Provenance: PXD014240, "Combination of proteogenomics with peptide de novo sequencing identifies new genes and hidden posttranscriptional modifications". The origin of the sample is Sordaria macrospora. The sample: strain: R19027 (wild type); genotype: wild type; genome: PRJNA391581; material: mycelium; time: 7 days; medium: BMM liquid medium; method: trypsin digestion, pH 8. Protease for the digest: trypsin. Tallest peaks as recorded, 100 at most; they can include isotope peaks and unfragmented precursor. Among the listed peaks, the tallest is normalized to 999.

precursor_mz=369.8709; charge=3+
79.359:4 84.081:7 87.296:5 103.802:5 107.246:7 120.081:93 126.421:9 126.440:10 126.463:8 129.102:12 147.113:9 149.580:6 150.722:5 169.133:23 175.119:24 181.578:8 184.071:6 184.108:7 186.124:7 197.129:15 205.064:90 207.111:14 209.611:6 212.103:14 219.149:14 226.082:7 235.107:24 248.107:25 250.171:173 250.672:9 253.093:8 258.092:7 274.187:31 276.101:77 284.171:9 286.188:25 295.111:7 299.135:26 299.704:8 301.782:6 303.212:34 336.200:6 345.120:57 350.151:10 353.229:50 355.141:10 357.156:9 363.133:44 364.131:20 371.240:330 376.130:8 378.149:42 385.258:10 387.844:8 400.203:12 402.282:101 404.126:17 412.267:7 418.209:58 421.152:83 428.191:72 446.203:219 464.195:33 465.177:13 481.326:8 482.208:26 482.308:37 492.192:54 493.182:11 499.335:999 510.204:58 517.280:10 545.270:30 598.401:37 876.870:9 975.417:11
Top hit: M[+15.9949]GASFVPVRK, probability 99%
Elemental formula: C49H82N14O13S; Theoretical neutral mass: 1106.5907 Da; Precursor error: +0.2 ppm; Bonds covered: 8 of 9; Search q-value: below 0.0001; Protein match: adenine phosphoribosyltransferase (SMACR_04987, A0A8S8ZF45); Taxon: Sordaria macrospora; Measured neutral mass: 1106.591 Da
Explained peaks:
147.113: y1
303.212: y2
402.282: y3
499.335: y4
250.171: y4++
598.401: y5
299.704: y5++
205.064: b2
276.101: b3
363.133: b4
510.204: b5
129.102: y1-H2O
286.188: y2-NH3
385.258: y3-NH3
481.326: y4-H2O
482.308: y4-NH3
212.103: b3-CH4SO
258.092: b3-H2O
299.135: b4-CH4SO
345.120: b4-H2O
446.203: b5-CH4SO
492.192: b5-H2O
545.270: b6-CH4SO
248.107: a3
482.208: a5
169.133: internal VP-CO
197.129: internal VP
207.111: internal SF-CO
235.107: internal SF
353.229: internal PVR
84.081: imm(K-NH3)
120.081: imm(F)
250.672: y4++ iso1